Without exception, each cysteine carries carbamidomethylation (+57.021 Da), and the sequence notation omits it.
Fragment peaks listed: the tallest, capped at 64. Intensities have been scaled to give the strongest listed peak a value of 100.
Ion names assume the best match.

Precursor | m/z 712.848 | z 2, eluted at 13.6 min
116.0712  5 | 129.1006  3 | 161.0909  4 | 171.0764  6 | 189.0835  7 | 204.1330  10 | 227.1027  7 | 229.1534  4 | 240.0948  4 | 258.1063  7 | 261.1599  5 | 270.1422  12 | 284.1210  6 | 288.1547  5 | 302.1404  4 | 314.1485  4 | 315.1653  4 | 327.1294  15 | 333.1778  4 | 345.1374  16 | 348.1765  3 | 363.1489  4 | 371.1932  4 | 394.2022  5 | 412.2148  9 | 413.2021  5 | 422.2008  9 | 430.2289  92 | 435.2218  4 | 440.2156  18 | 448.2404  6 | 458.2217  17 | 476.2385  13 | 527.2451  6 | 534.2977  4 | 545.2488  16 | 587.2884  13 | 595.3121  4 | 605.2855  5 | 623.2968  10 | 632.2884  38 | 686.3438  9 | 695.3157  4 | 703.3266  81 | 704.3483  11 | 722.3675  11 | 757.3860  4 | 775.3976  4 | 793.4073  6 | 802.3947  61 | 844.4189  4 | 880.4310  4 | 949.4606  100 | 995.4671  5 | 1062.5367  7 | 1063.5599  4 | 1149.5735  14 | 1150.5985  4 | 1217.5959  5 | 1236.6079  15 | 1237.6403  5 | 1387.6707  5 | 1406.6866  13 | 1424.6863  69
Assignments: y2 204.1330; y3 333.1778; y4 430.2289; y5 545.2488; y6 632.2884; y7 703.3266; y8 802.3947; y9 949.4606; y10 1062.5367; y11 1149.5735; y12 1236.6079; b2 189.0835; b4 363.1489; b5 476.2385; b6 623.2968; b7 722.3675; b8 793.4073; b9 880.4310; b10 995.4671; y1-H2O 129.1006; y3-H2O 315.1653; y4-H2O 412.2148; y4-NH3 413.2021; y5-H2O 527.2451; b2-H2O 171.0764; b3-H2O 258.1063; b4-H2O 345.1374; b5-H2O 458.2217; b6-H2O 605.2855; b8-H2O 775.3976; a2 161.0909; a5 448.2404; precursor-NH3²⁺ 704.3483; precursor 1424.6863; internal PE 227.1027; internal LF 261.1599; internal SSL-H2O 270.1422; internal PEG 284.1210; internal SSL 288.1547; internal SSLF 435.2218
Likeliest peptide: STSSLFVASDPEGK
Confidence: 0.99
Competing matches: n/a
Mods: none; Intensity explained: 82%; Bond coverage: 11 of 13; Observed mass: 1423.681 Da

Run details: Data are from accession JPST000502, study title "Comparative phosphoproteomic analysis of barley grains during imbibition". The study asks how after-ripening, which reduces grain dormancy, changes phosphosignaling in barley embryos during water imbibition. Freshly harvested and after-ripened half-grains were imbibed for 0, 1, 3 and 10 h, and the phosphoproteomes of the dissected embryos were compared. Conditions of this sample: organism: Hordeum vulgare; strain: Golden Promise; material: embryo; extract: phosphopeptide enrichment (HAMMOC, titania). The proteins had been digested by trypsin. MS used: TripleTOF 5600.